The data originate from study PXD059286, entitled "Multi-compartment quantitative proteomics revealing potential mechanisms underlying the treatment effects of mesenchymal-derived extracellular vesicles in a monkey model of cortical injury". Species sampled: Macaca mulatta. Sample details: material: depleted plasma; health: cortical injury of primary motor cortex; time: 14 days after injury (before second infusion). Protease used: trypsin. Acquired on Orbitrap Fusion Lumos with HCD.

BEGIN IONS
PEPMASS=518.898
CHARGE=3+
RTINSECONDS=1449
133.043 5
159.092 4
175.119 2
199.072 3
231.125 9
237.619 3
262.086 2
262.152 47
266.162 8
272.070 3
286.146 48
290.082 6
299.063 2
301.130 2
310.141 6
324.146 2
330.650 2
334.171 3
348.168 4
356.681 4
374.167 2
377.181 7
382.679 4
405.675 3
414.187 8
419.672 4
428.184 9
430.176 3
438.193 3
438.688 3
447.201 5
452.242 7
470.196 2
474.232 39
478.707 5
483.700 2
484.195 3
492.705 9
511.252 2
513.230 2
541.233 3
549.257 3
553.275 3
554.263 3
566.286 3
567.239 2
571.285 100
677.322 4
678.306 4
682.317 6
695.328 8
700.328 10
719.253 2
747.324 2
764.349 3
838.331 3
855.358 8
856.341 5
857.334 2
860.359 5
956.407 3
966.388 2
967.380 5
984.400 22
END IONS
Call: KHWNEC[Carbamidomethyl]EPPDSR, confident, 99%
Modifications: carbamidomethylation on C6; Elemental formula: C65H95N21O22S; Theoretical neutral mass: 1553.6681 Da; Matched intensity: 85%; Bond coverage: 10 of 11; Observed mass: 1553.672 Da
Ions assigned:
571.285: y5
286.146: y5^2
262.152: y2
474.232: y4
984.400: b7
700.328: y6
428.184: b6^2
492.705: b7^2
266.162: b2
855.358: b6
695.328: b5
377.181: y3
452.242: b3
310.141: PPD internal
290.082: EC[Carbamidomethyl] internal
682.317: y6-H2O
133.043: imm(C(cam))
860.359: y7
967.380: b7-NH3
419.672: b6-NH3^2
678.306: b5-NH3
348.168: b5^2
159.092: imm(W)
677.322: b5-H2O
237.619: y4^2
553.275: y5-H2O
430.176: WNE internal
549.257: b4-NH3
554.263: y5-NH3
484.195: b7-NH3^2
838.331: b6-NH3
272.070: EC[Carbamidomethyl]-H2O internal
956.407: a7
438.193: HWN internal
541.233: b8^2
566.286: b4
966.388: b7-H2O
175.119: y1
324.146: HW internal
262.086: EC[Carbamidomethyl]-CO internal
301.130: WN internal
483.700: b7-H2O^2